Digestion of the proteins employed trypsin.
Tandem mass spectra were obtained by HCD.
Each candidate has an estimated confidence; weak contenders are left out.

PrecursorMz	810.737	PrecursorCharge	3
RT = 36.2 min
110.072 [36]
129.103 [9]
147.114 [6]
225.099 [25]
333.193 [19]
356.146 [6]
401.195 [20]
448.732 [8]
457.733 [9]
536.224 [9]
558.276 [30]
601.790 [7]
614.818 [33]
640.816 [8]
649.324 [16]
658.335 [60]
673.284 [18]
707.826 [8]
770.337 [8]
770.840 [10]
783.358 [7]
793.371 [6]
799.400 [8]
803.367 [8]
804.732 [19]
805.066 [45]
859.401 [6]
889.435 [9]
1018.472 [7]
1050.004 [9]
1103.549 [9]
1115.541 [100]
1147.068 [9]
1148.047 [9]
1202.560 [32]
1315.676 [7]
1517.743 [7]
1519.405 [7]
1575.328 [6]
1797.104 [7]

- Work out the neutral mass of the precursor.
  Taking the proton mass 1.00728 off the m/z and then multiplying by 3 gives 2429.189 Da.

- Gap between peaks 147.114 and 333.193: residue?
  The step is 186.079; tryptophan (W) has residue mass 186.079 and matches it.

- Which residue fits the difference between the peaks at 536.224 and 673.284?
  Delta = 137.060; match: histidine (H) (residue mass 137.059).

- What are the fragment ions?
  147.114 (y1 +K) | 333.193 (y2 +W) | 889.435 (y7) | 1018.472 (y8 +E) | 1202.560 (y10 +SP) | 601.790 (y10^2) | 1103.549 (y19^2) | 1147.068 (y20^2 +S) | 225.099 (b2 +HS) | 536.224 (b5 +SSH) | 673.284 (b6 +H) | 401.195 (b7^2 +K) | 457.733 (b8^2 +I) | 1115.541 (b10 +SN) | 558.276 (b10^2) | 614.818 (b11^2 +L) | 1315.676 (b12 +S) | 658.335 (b12^2) | 129.103 (y1-18) | 783.358 (b7-18) | 448.732 (b8-18^2) | 649.324 (b12-18^2) | 804.732 (prec-18^3) | 805.066 (prec-17^3) | 356.146 (PEE internal) | 110.072 (Imm-H)

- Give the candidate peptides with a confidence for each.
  {"HSSSHHKISNLSPEEEQGLWK": "confident, 99%"}